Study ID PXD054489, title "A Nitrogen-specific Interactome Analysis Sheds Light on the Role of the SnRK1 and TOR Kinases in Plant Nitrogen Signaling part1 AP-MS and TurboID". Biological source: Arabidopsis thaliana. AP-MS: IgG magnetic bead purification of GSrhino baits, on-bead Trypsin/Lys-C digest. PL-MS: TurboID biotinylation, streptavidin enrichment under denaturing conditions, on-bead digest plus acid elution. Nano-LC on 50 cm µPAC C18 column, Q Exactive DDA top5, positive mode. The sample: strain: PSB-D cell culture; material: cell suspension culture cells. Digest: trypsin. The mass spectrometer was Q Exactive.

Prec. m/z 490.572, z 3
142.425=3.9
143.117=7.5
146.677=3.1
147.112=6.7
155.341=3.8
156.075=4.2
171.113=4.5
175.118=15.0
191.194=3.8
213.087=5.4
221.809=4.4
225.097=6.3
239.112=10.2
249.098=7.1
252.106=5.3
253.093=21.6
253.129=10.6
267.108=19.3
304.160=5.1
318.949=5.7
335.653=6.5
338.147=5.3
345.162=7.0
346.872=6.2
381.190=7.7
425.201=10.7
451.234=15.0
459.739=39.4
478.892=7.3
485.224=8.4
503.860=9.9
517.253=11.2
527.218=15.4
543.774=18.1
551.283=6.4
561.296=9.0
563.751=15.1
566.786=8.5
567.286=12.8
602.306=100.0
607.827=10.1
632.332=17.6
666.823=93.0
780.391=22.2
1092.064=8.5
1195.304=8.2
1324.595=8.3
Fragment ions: 175.118 y1, 459.739 y8^2+, 517.253 y9^2+, 566.786 y10^2+, 602.306 y11^2+, 666.823 y12^2+, 267.108 b2, 338.147 b3, 249.098 b2-H2O, 239.112 a2, 143.117 internal-AV-CO, 171.113 internal-AV
Sequence: HEAVDSSGENIRR
Assignment confidence: 0.90
Modifications: none | Molecular formula: C58H96N22O23 | Monoisotopic mass: 1468.7019 Da | Explained intensity: 50% | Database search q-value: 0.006